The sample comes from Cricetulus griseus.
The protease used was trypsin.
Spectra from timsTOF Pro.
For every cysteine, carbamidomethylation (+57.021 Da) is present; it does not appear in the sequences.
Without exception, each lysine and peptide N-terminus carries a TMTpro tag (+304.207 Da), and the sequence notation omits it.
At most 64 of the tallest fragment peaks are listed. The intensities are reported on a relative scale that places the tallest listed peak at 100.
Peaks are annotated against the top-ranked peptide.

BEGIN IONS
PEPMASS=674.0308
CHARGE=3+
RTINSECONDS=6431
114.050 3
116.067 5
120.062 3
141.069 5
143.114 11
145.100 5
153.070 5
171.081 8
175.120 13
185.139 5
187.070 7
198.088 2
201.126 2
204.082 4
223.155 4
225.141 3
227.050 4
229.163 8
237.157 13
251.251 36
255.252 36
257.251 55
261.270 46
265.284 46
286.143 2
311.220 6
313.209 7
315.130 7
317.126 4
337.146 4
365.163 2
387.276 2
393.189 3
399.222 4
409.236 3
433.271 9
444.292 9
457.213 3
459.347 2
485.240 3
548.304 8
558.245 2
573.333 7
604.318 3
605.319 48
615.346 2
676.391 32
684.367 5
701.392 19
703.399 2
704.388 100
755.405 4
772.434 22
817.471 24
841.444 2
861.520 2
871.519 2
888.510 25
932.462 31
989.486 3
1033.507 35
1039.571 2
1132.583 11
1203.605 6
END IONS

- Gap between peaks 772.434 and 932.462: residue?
  For a gap of 160.028, the match is cysteine (C) with carbamidomethylation, with residue mass 160.031.

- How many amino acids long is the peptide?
  Residues: 16.

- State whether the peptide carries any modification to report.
  None to report.

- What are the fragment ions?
  175.120 y1+ +R, 387.276 y3+ +VI, 444.292 y4+ +G, 573.333 y5+ +E, 701.392 y6+ +Q, 772.434 y7+ +A, 932.462 y8+ +C, 1033.507 y9+ +T, 1132.583 y10+ +V, 1203.605 y11+ +A, 433.271 b1+ +Q, 548.304 b2+ +D, 605.319 b3+ +G, 704.388 b4+ +V, 817.471 b5+ +L, 888.510 b6+ +A, 684.367 y6-NH3+, 755.405 y7-NH3+, 676.391 a4+, 187.070 EG internal, 315.130 QEG internal, 399.222 EGVI internal

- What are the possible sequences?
  1. QDGVLAVTCAQEGVIR [secure, 99%]

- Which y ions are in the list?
  y1, y3, y4, y5, y6, y7, y8, y9, y10 and y11.

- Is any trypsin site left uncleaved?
  None present.

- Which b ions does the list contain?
  b1, b2, b3, b4, b5 and b6.